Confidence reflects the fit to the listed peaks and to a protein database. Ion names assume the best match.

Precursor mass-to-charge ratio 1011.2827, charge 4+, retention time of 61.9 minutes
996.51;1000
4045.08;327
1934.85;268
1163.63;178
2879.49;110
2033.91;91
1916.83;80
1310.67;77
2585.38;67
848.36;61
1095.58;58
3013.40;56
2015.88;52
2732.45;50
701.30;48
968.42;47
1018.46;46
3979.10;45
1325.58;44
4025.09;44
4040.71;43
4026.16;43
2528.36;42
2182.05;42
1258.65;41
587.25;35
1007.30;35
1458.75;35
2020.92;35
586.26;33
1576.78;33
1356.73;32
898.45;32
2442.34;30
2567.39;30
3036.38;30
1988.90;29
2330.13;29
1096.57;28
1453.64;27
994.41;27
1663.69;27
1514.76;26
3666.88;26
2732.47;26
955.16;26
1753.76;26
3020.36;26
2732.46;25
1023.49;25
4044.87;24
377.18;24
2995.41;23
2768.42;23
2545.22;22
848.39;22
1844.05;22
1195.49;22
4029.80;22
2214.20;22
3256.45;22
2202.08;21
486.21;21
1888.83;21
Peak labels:
| m/z | ion |
|---|---|
| 1163.63 | y11 |
| 1310.67 | y12 |
| 1514.76 | y14 |
| 2214.20 | b21 |
| 2528.36 | b24 |
| 2567.39 | b25-H2O |
| 2585.38 | b25 |
| 2732.45 | b26 |
| 2768.42 | y26 |
| 2879.49 | b27 |
| 3666.88 | y35 |
What it could be:
1) IFDESGKLILSAPLGSNKTEINLSGFM[Oxidation]PGSYIVAVETK (confidence 0.60)
Observed mass: 4041.102 Da

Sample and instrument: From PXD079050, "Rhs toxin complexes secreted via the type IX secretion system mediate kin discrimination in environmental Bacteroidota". organism=Chryseobacterium nematophagum. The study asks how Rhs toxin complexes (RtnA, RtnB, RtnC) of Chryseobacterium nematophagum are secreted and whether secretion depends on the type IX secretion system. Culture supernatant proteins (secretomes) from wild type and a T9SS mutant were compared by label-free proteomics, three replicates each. Experimental condition: material: culture supernatant (secreted proteins); genotype: wild type; time: overnight culture; extract: TCA precipitation. Proteolysis: trypsin. Note that the instrument was timsTOF HT.